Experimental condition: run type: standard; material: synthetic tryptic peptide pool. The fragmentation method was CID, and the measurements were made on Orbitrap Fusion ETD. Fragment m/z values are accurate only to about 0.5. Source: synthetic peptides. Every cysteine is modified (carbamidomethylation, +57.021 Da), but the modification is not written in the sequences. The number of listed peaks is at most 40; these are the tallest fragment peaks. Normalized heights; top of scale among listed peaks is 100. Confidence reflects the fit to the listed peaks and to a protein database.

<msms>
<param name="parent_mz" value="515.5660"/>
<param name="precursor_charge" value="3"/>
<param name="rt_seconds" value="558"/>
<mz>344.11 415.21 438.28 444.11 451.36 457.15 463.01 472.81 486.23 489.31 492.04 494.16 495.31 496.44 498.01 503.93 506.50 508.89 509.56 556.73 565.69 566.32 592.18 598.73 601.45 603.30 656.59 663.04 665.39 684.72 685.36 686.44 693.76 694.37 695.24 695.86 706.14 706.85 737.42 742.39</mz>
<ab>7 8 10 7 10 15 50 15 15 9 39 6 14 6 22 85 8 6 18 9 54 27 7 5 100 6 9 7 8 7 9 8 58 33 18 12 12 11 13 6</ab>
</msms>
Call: ASGQAGEGHHTGDLAH
Conf.: 99%
Elemental formula: C62H93N23O24; Precursor mass error: -0.1 ppm; Share of listed intensity explained: 47%; Residues the ladder does not order: G6-E7, G8-D13, L14-H16
Peak assignments: 472.81 is y9++; 565.69 is y11++; 601.45 is y12++; 665.39 is y13++; 693.76 is y14++; 463.01 is y14+++; 737.42 is y15++; 492.04 is y15+++; 344.11 is b4; 415.21 is b5; 603.30 is b13++; 494.16 is y5-H2O